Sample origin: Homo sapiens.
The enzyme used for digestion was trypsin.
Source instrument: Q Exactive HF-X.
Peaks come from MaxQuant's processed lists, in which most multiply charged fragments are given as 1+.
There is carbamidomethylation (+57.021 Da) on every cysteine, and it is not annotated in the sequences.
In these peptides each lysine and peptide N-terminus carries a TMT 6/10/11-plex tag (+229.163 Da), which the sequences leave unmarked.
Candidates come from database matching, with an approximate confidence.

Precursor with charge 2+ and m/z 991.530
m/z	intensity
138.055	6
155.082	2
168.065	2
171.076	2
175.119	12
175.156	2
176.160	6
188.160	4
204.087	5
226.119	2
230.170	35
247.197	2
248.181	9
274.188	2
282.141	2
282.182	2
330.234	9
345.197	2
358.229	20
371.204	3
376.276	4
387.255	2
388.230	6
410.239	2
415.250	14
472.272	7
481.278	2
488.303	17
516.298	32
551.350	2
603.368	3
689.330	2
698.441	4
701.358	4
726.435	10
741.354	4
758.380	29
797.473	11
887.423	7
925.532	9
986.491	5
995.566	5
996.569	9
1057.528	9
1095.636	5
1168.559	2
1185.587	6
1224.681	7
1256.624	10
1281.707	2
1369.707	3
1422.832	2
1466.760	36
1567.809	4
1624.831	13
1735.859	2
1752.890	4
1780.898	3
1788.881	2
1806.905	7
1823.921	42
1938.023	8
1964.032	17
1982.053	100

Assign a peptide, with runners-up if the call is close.
QGTPLAQAVEGPSENVR
Match confidence: 0.99
Next best: n/a

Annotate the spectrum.
155.082 = int GP, 175.119 = y1+, 230.170 = tag ion, 274.188 = y2+, 282.182 = int PLA, 330.234 = a1+, 358.229 = b1+, 371.204 = y3-NH3+, 387.255 = a2+, 388.230 = y3+, 410.239 = int PLAQ, 415.250 = b2+, 481.278 = int PLAQA, 488.303 = a3+, 516.298 = b3+, 698.441 = a5+, 701.358 = y6+, 726.435 = b5+, 741.354 = y7-NH3+, 758.380 = y7+, 797.473 = b6+, 887.423 = y8+, 925.532 = b7+, 986.491 = y9+, 996.569 = b8+, 1057.528 = y10+, 1095.636 = b9+, 1168.559 = y11-NH3+, 1185.587 = y11+, 1224.681 = b10+, 1256.624 = y12+, 1281.707 = b11+, 1369.707 = y13+, 1466.760 = y14+, 1567.809 = y15+, 1624.831 = y16+, 1982.053 = prec+

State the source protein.
Cytochrome b-c1 complex subunit 1, mitochondrial (UQCRC1, P31930), residues 193 to 209.

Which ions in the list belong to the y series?
y1, y2, y3, y6, y7, y8, y9, y10, y11, y12, y13, y14, y15 and y16.

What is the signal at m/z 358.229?
Assignment for m/z 358.229: b1+, i.e. the first residue (Q), charge 1+.

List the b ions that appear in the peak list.
b1, b2, b3, b5, b6, b7, b8, b9, b10 and b11.